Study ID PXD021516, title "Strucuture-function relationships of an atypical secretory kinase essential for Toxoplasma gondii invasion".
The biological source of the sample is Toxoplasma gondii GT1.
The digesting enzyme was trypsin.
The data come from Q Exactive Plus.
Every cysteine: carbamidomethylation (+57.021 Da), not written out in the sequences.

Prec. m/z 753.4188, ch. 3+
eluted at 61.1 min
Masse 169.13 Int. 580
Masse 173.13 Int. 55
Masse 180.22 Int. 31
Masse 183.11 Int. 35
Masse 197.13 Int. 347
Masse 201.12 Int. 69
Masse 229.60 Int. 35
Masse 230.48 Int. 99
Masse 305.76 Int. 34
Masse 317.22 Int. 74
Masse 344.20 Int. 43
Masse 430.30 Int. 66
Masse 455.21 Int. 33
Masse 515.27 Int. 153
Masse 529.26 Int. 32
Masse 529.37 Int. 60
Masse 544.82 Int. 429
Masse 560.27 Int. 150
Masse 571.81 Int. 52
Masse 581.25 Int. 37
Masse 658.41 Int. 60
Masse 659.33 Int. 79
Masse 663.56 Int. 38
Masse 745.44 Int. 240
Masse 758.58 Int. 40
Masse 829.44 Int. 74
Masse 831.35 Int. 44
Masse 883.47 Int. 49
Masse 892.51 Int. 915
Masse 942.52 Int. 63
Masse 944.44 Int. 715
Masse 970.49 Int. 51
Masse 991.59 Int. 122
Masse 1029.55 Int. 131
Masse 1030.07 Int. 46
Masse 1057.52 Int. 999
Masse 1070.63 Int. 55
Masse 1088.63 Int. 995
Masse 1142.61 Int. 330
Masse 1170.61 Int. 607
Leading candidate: LSSAANREDLIPVFSEVLGIK [very high]
Chemical formula: C101H168N26O32
Precursor error: +1.2 ppm
Backbone bonds with an ion: 11 of 20
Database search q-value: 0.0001
From protein: Serpin (Serine proteinase inhibitor) superfamily protein (TGGT1_246130, S7V152)
Residues: 312-332
Stretches of unproven order: L1-S2, S3-D9, G19-K21
Annotated peaks:
- 169.13: int(PV-28)
- 173.13: a2
- 183.11: b2-18
- 197.13: int(PV)
- 201.12: b2
- 317.22: y3
- 344.20: int(PVF)
- 430.30: y4
- 529.26: b10^2+
- 529.37: y5
- 544.82: y10^2+
- 560.27: int(PVFSE)
- 658.41: y6
- 745.44: y7
- 892.51: y8
- 944.44: b9
- 991.59: y9
- 1029.55: y19^2+
- 1057.52: b10
- 1070.63: y10-18
- 1088.63: y10
- 1142.61: a11
- 1170.61: b11